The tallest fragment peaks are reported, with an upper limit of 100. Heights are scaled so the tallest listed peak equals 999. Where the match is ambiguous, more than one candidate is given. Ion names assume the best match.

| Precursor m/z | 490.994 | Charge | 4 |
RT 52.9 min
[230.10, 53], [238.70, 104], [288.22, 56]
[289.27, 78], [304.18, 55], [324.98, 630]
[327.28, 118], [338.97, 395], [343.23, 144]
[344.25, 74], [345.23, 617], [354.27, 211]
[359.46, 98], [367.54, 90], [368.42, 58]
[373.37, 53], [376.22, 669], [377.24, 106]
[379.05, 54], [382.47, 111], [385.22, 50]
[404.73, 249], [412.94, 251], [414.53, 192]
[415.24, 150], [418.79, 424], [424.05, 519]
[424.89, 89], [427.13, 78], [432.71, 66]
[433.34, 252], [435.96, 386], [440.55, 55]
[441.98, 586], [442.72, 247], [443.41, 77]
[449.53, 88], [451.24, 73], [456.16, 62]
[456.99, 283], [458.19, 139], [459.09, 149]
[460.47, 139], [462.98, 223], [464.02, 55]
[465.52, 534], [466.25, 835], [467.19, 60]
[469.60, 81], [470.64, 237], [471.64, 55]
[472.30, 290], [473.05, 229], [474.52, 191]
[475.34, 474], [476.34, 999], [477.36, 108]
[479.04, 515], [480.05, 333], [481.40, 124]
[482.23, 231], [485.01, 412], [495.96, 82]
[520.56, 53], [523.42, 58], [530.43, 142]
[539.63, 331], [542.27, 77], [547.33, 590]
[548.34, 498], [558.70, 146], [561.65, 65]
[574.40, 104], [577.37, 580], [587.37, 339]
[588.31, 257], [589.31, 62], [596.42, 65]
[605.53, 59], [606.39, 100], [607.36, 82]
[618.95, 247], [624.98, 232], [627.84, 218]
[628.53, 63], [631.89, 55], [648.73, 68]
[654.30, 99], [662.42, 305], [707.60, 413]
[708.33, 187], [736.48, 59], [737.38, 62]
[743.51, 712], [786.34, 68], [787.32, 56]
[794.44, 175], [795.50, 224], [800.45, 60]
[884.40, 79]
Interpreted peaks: y4 (476.34), b11++ (743.51), y3 (345.23), y5 (547.33), b8++ (577.37), y6 or b10++ (707.60), b5++ (456.99), y7++ (404.73), b9++ (627.84), b2 (481.40), y3-H2O (327.28), y4 M+1 (477.36), y2 (288.22)
Best candidate: [+229.1629]-NHM[+15.9949]HFGAITC[+57.0215]AMGIR
P(correct): 99%
Monoisotopic mass: 1959.9433 Da
Species: Homo sapiens

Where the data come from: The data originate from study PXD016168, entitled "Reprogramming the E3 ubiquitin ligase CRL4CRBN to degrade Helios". Biological source: Homo sapiens. Cleaved with trypsin. Instrument = Orbitrap Fusion Lumos; fragmentation = CID. Fragment tolerance: 0.5 m/z.